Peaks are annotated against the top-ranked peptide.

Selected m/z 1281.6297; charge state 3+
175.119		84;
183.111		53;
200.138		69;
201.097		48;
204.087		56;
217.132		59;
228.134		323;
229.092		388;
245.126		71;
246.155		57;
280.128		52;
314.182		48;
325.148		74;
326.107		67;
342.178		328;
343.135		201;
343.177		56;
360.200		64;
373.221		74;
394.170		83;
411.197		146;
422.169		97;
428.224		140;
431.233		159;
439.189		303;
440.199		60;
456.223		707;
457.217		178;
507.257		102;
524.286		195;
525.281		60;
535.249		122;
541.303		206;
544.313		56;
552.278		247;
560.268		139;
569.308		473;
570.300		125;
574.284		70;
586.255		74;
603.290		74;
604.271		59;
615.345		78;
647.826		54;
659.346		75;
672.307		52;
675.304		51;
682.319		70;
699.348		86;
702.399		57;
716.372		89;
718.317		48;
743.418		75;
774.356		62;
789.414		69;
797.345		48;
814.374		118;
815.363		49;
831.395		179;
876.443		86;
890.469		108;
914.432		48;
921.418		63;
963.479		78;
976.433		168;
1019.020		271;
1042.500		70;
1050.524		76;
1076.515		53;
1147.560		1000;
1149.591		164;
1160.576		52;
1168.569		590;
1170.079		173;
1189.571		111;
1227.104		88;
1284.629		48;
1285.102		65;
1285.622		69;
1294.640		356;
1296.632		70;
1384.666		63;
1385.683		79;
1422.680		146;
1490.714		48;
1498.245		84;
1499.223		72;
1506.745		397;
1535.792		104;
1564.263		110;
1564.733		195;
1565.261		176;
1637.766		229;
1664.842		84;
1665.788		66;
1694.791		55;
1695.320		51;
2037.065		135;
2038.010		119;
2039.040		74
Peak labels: 175.119 -> y1, 200.138 -> a2, 201.097 -> internal NN-CO, 217.132 -> internal PF-CO, 228.134 -> b2, 229.092 -> internal NN, 245.126 -> internal PF, 246.155 -> y2, 314.182 -> a3, 325.148 -> b3-NH3, 342.178 -> b3, 343.135 -> internal NNN, 343.177 -> y3-NH3, 360.200 -> y3, 373.221 -> internal PFK, 428.224 -> a4, 431.233 -> y4, 439.189 -> b4-NH3, 456.223 -> b4, 544.313 -> y5, 552.278 -> b5-NH3, 560.268 -> internal PFSLD, 569.308 -> b5, 574.284 -> y12(2+), 647.826 -> y13(2+), 699.348 -> b6-NH3, 702.399 -> y7, 716.372 -> b6, 789.414 -> y8, 814.374 -> b7-NH3, 831.395 -> b7, 876.443 -> y9, 963.479 -> y10, 1019.020 -> y19(2+), 1050.524 -> y11, 1147.560 -> y12, 1168.569 -> y21-H2O(2+), 1227.104 -> y22(2+), 1284.629 -> y23(2+), 1294.640 -> y13, 1384.666 -> y25(2+), 1422.680 -> y14, 1498.245 -> y27-NH3(2+), 1506.745 -> y27(2+), 1535.792 -> y15, 1564.263 -> y28(2+), 1637.766 -> y29(2+), 1664.842 -> y16, 2037.065 -> y19
Matches:
1. INNNIFDPFSLDVW(+15.99)DPFKELQFPSSSSSAIANAR, more likely than not
Neutral mass: 3841.867 Da

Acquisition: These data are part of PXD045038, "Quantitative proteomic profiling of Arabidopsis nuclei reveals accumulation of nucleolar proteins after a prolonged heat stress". The material is from Arabidopsis thaliana. Sample details: strain: Col-0; material: seedling nuclei; time: 15-day-old seedlings; medium: MS medium with 1% sucrose; extract: nuclear protein extract. Proteins were digested with trypsin. Tandem mass spectra were obtained on Q Exactive Plus.